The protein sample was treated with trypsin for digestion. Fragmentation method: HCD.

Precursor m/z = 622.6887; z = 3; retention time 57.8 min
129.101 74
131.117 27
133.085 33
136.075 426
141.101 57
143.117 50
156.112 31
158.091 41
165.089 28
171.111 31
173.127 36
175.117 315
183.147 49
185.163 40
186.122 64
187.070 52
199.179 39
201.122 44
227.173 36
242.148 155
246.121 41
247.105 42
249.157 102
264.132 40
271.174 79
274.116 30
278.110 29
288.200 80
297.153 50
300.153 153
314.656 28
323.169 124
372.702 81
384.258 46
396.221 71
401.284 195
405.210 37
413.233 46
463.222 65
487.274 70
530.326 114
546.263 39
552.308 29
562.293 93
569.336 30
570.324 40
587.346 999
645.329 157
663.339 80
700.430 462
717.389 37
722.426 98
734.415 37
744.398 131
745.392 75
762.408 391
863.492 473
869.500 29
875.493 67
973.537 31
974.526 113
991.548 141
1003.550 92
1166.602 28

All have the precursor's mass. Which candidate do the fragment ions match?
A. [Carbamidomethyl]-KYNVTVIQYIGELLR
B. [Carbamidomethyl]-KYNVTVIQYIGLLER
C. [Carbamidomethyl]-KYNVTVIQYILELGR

A

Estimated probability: 85%
Annotated peaks:
136.075 → immonium Y
143.117 → internal IG-CO
158.091 → y(1)-NH3+
171.111 → internal IG
173.127 → internal VT-CO
175.117 → y(1)+
186.122 → b(1)+
187.070 → internal GE
199.179 → internal LL-CO
201.122 → internal VT
227.173 → internal LL
242.148 → internal IQ
271.174 → y(2)-NH3+
278.110 → internal YN
288.200 → y(2)+
300.153 → internal IGE
323.169 → b(5)-H2O++
372.702 → b(6)-H2O++
384.258 → y(3)-NH3+
401.284 → y(3)+
405.210 → internal IQY
413.233 → internal IGEL
463.222 → b(3)+
487.274 → y(8)-H2O++
530.326 → y(4)+
562.293 → b(4)+
569.336 → y(5)-H2O+
570.324 → y(5)-NH3+
587.346 → y(5)+
645.329 → b(5)-H2O+
663.339 → b(5)+
700.430 → y(6)+
734.415 → a(6)+
744.398 → b(6)-H2O+
762.408 → b(6)+
863.492 → y(7)+
875.493 → b(7)+
973.537 → y(8)-H2O+
974.526 → y(8)-NH3+
991.548 → y(8)+
1003.550 → b(8)+
1166.602 → b(9)+